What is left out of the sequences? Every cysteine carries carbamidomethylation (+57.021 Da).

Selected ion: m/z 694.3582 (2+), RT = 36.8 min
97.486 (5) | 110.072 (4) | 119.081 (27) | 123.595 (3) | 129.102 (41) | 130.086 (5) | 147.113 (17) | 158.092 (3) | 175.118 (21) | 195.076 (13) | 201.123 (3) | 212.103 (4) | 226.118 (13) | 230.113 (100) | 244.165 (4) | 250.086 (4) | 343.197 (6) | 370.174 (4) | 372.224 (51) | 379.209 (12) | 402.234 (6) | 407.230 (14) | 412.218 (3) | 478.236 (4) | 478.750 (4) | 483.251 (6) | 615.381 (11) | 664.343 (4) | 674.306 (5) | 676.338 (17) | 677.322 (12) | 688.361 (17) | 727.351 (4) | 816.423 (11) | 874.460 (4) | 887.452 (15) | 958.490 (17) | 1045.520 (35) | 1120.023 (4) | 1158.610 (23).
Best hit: TQISAAQSTQPQK (probable, 90%)
Modified residues: none
Elemental formula: C57H98N18O22
Mass error: -6.1 ppm
Intensity explained: 66%
Backbone bonds with an ion: 8 of 12
Residues whose order the peaks leave open: T1-Q2, S8-Q10, P11-Q12
What each peak is: 147.113 (y1 +K); 372.224 (y3 +PQ); 688.361 (y6 +STQ); 816.423 (y7 +Q); 887.452 (y8 +A); 958.490 (y9 +A); 1045.520 (y10 +S); 1158.610 (y11 +I); 230.113 (b2 +TQ); 343.197 (b3 +I); 129.102 (y1-H2O); 130.086 (y1-NH3); 212.103 (b2-H2O); 412.218 (b4-H2O); 483.251 (b5-H2O); 201.123 (internal-IS); 226.118 (internal-QP)

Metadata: The study's record names Macaca mulatta and Rattus norvegicus. Conditions of this sample: material: dorsolateral prefrontal cortex; time: 28.6 years of age; age group: aged; extract: heat-stable fraction, total lysate (unenriched). Enzyme used for proteolysis: trypsin. Run on Q Exactive.